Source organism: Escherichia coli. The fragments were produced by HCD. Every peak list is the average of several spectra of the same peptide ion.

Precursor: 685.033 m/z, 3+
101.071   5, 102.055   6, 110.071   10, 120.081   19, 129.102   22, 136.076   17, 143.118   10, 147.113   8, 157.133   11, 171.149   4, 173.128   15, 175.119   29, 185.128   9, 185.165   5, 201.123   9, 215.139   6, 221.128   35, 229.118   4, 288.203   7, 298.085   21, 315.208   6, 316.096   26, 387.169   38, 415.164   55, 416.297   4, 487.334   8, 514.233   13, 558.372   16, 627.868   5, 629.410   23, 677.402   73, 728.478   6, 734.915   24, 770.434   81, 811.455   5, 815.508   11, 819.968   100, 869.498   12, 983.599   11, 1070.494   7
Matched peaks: y1 +R (175.119) | y3 +IK (416.297) | y4 +A (487.334) | y5 +A (558.372) | y6 +A (629.410) | y6++ (315.208) | y7 +V (728.478) | y8 +S (815.508) | y10 +PA (983.599) | y12++ +RD (627.868) | y13++ +V (677.402) | y14++ +D (734.915) | y15++ +A (770.434) | y16++ +V (819.968) | y17++ +V (869.498) | b3 +C[Pyro-carbamidomethyl]TA (316.096) | b4 +V (415.164) | b5 +V (514.233) | b10 (1070.494) | y16-NH3++ (811.455) | b3-H2O (298.085) | a4 (387.169) | int AI-CO (157.133) | int AI (185.128)
Putative IDs:
1) C[Pyro-carbamidomethyl]TAVVADVRDPASVAAAIKR (99%)
PTMs: cyclised carbamidomethylation on C1 | Monoisotopic mass: 2052.0786 Da | Protein match: Oxidoreductase UcpA (ucpA, P37440) | Location: 56-75 | Taxon: Escherichia coli | Residues whose order the peaks leave open: C1-A3, R9-D10, P11-A12, I18-K19